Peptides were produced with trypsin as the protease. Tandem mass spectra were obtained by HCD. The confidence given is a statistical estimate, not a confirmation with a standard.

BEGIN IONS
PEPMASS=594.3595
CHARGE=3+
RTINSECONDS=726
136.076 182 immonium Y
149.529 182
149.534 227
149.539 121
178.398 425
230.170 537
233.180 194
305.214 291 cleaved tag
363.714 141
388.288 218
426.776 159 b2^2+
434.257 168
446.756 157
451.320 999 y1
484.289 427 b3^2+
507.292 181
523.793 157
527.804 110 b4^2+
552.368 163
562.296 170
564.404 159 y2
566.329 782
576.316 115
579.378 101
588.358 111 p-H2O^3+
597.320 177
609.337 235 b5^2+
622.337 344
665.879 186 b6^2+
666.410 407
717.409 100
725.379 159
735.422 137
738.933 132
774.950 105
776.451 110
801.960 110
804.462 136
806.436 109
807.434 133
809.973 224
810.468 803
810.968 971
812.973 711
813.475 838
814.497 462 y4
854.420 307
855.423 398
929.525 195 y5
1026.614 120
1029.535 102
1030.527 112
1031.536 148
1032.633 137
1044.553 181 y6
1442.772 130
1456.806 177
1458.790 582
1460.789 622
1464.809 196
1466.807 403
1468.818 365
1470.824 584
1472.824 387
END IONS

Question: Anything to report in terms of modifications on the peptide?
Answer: Yes, specifically a TMTpro tag on the N-terminus, a TMTpro tag on K1 and a TMTpro tag on K7.

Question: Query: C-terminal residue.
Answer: Lysine [K].

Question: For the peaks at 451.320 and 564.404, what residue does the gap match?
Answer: The separation is 113.084, consistent with leucine or isoleucine (L/I) at residue mass 113.084.

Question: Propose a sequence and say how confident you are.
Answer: (+304.21)-K(+304.21)DDSYLK(+304.21)
How sure: 99%